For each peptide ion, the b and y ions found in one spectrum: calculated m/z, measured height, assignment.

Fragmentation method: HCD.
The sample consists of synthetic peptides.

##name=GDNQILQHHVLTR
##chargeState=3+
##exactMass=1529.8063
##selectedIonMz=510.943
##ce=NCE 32
173.056 : 20 <b2>
175.119 : 15 <y1>
244.663 : 1 <y4^2>
276.167 : 9 <y2>
287.099 : 16 <b3>
313.193 : 24 <y5^2>
381.722 : 64 <y6^2>
389.251 : 31 <y3>
415.157 : 12 <b4>
445.751 : 15 <y7^2>
488.319 : 36 <y4>
502.293 : 100 <y8^2>
522.255 : 1 <b9^2>
528.241 : 3 <b5>
558.835 : 64 <y9^2>
571.789 : 1 <b10^2>
622.865 : 7 <y10^2>
625.378 : 52 <y5>
641.325 : 1 <b6>
679.886 : 10 <y11^2>
737.400 : 1 <y12^2>
762.437 : 31 <y6>
890.495 : 10 <y7>
1003.580 : 7 <y8>
1116.664 : 1 <y9>
$$$$

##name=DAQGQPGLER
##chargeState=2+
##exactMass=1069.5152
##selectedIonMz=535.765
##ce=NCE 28
175.119 : 3 <y1>
187.071 : 15 <b2>
286.164 : 4 <y5^2>
304.162 : 5 <y2>
315.130 : 13 <b3>
350.193 : 1 <y6^2>
372.151 : 10 <b4>
417.246 : 1 <y3>
442.733 : 9 <y8^2>
474.267 : 4 <y4>
478.251 : 1 <y9^2>
500.210 : 8 <b5>
571.320 : 100 <y5>
597.263 : 1 <b6>
654.284 : 1 <b7>
699.378 : 8 <y6>
756.400 : 50 <y7>
767.368 : 1 <b8>
884.458 : 6 <y8>
896.411 : 1 <b9>
$$$$

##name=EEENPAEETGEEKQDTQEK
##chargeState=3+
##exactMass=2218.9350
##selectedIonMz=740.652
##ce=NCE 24
147.113 : 1 <y1>
259.092 : 7 <b2>
276.155 : 1 <y2>
388.135 : 4 <b3>
502.178 : 3 <b4>
503.246 : 1 <y8^2>
505.262 : 2 <y4>
567.767 : 1 <y9^2>
596.278 : 3 <y10^2>
620.289 : 1 <y5>
646.802 : 6 <y11^2>
711.323 : 13 <y12^2>
748.347 : 1 <y6>
775.844 : 15 <y13^2>
811.363 : 10 <y14^2>
859.889 : 100 <y15^2>
876.442 : 1 <y7>
916.911 : 16 <y16^2>
981.432 : 14 <y17^2>
1005.485 : 1 <y8>
1045.953 : 1 <y18^2>
1292.596 : 1 <y11>
$$$$

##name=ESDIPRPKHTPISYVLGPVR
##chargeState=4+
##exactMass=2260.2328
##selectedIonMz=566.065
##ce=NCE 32
175.119 : 11 <y1>
186.124 : 9 <y3^2>
214.634 : 5 <y4^2>
217.082 : 4 <b2>
271.176 : 7 <y5^2>
274.187 : 3 <y2>
332.109 : 5 <b3>
371.240 : 22 <y3>
428.262 : 100 <y4>
541.346 : 90 <y5>
640.414 : 12 <y6>
663.358 : 5 <b18^3>
686.373 : 5 <b12^2>
729.889 : 8 <b13^2>
811.420 : 21 <b14^2>
860.954 : 11 <b15^2>
890.509 : 4 <y8>
$$$$

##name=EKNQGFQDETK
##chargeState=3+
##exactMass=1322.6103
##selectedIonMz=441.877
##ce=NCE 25
147.113 : 31 <y1>
248.160 : 21 <y2>
310.648 : 5 <y5^2>
377.203 : 6 <y3>
384.182 : 8 <y6^2>
492.230 : 74 <y4>
500.246 : 9 <b4>
597.791 : 11 <y10^2>
620.289 : 100 <y5>
767.357 : 18 <y6>
824.378 : 7 <y7>
$$$$

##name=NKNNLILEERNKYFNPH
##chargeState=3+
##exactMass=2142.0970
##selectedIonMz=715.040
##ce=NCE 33
156.077 : 68 <y1>
236.119 : 2 <b4^2>
243.145 : 16 <b2>
253.130 : 100 <y2>
357.188 : 8 <b3>
367.172 : 7 <y3>
471.231 : 2 <b4>
514.241 : 5 <y4>
584.315 : 5 <b5>
602.797 : 9 <y9^2>
667.318 : 5 <y10^2>
677.304 : 4 <y5>
697.399 : 2 <b6>
723.860 : 15 <y11^2>
780.402 : 15 <y12^2>
805.399 : 2 <y6>
836.944 : 10 <y13^2>
888.973 : 3 <b14^2>
893.965 : 16 <y14^2>
945.995 : 5 <b15^2>
950.987 : 20 <y15^2>
1204.586 : 2 <y9>
1224.670 : 2 <b10>
1446.712 : 5 <y11>
$$$$

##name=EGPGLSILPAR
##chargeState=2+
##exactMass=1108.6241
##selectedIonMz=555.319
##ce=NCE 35
175.119 : 37 <y1>
187.071 : 13 <b2>
246.156 : 4 <y2>
284.124 : 2 <b3>
341.146 : 6 <b4>
343.209 : 36 <y3>
454.230 : 7 <b5>
456.293 : 28 <y4>
462.287 : 19 <y9^2>
569.377 : 31 <y5>
654.346 : 6 <b7>
656.409 : 100 <y6>
769.493 : 17 <y7>
826.515 : 16 <y8>
$$$$

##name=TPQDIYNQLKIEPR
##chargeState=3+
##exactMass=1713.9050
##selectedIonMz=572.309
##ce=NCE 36
175.119 : 11 <y1>
199.108 : 8 <b2>
272.172 : 100 <y2>
321.700 : 3 <y5^2>
327.166 : 2 <b3>
378.242 : 1 <y6^2>
401.214 : 18 <y3>
442.193 : 7 <b4>
442.272 : 2 <y7^2>
499.293 : 10 <y8^2>
514.298 : 45 <y4>
555.277 : 9 <b5>
580.825 : 18 <y9^2>
637.367 : 8 <y10^2>
642.393 : 50 <y5>
694.880 : 19 <y11^2>
718.341 : 3 <b6>
755.477 : 26 <y6>
758.910 : 11 <y12^2>
807.436 : 2 <y13^2>
883.536 : 12 <y7>
997.579 : 16 <y8>
1160.642 : 14 <y9>
1273.726 : 3 <y10>
1388.753 : 2 <y11>
$$$$

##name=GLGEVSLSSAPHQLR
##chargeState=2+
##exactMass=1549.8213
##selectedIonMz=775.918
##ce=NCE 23
175.119 : 14 <y1>
288.203 : 15 <y2>
357.177 : 18 <b4>
456.245 : 27 <b5>
543.277 : 8 <b6>
548.299 : 14 <y10^2>
597.833 : 19 <y11^2>
650.373 : 100 <y5>
656.361 : 19 <b7>
690.865 : 22 <y13^2>
721.410 : 29 <y6>
743.393 : 7 <b8>
808.442 : 39 <y7>
895.474 : 83 <y8>
901.463 : 23 <b10>
1008.559 : 23 <y9>
1095.591 : 63 <y10>
1135.574 : 6 <b12>
1194.659 : 21 <y11>
$$$$

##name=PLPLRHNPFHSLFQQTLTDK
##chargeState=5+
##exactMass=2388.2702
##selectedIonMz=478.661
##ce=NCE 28
147.113 : 29 <y1>
182.097 : 2 <y3^2>
211.144 : 70 <b2>
238.639 : 3 <y4^2>
262.140 : 32 <y2>
289.163 : 2 <y5^2>
358.207 : 5 <b9^3>
363.187 : 100 <y3>
403.893 : 7 <b10^3>
414.746 : 9 <b7^2>
432.904 : 19 <b11^3>
470.598 : 25 <b12^3>
476.271 : 88 <y4>
519.621 : 26 <b13^3>
521.272 : 3 <y13^3>
547.298 : 5 <y9^2>
562.307 : 30 <b14^3>
577.319 : 56 <y5>
604.993 : 6 <b15^3>
605.336 : 16 <b10^2>
648.852 : 11 <b11^2>
705.378 : 34 <y6>
705.394 : 34 <b12^2>
778.928 : 23 <b13^2>
842.957 : 14 <b14^2>
$$$$